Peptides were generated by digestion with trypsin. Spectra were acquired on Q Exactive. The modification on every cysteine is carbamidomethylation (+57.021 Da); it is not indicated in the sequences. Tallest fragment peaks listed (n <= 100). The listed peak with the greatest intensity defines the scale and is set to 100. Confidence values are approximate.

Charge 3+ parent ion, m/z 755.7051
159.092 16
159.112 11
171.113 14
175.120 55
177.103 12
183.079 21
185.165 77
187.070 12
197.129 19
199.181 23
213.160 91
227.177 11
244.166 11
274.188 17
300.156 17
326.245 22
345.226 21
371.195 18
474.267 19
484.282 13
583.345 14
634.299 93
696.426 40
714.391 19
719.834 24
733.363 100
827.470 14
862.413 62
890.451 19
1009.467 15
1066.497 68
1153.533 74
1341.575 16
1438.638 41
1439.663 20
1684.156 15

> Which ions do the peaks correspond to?
175.120 = y1; 274.188 = y2; 345.226 = y3; 474.267 = y4; 634.299 = y5; 733.363 = y6; 862.413 = y7; 1009.467 = y8; 1066.497 = y9; 1153.533 = y10; 1341.575 = y12; 1438.638 = y13; 719.834 = y13²⁺; 213.160 = b2; 326.245 = b3; 696.426 = b7; 827.470 = b8; 185.165 = a2; 171.113 = int(AV); 187.070 = int(DA); 199.181 = int(LL-CO); 227.177 = int(LL); 300.156 = int(LDA); 371.195 = int(LDAA)

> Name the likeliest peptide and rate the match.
{"LVLLDAAMPGMSGFEVCEAVR": "99%"}

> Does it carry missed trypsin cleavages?
None.

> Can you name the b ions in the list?
b2, b3, b7 and b8.